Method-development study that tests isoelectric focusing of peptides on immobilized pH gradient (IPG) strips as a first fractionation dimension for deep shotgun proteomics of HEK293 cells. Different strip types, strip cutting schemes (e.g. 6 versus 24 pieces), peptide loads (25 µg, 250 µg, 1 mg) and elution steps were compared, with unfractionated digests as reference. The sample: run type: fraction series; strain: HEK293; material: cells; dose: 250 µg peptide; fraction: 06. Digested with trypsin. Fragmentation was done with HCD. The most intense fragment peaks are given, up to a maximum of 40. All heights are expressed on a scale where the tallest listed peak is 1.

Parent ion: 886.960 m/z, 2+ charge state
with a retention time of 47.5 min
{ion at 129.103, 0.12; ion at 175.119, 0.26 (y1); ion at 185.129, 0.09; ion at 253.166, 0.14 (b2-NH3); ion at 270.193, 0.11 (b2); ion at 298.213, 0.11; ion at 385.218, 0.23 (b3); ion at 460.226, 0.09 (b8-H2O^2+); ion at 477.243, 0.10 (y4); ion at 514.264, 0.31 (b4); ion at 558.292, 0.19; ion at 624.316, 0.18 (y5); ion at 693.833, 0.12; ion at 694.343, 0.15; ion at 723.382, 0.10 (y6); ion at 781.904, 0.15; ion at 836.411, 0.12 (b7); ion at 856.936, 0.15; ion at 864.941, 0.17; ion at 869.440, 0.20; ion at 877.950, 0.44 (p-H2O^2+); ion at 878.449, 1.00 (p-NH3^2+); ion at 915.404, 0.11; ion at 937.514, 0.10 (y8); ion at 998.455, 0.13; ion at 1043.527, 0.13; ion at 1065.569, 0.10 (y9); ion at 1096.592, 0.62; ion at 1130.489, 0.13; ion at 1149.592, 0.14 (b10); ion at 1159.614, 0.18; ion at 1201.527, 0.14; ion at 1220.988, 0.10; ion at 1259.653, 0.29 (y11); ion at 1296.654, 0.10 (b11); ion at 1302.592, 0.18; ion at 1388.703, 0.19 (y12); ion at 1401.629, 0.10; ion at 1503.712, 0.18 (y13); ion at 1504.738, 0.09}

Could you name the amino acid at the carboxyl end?
R, that is, arginine.

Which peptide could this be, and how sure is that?
LRDEGHQTLVFSQSR, 0.90

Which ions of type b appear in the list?
b2, b3, b4, b7, b10 and b11.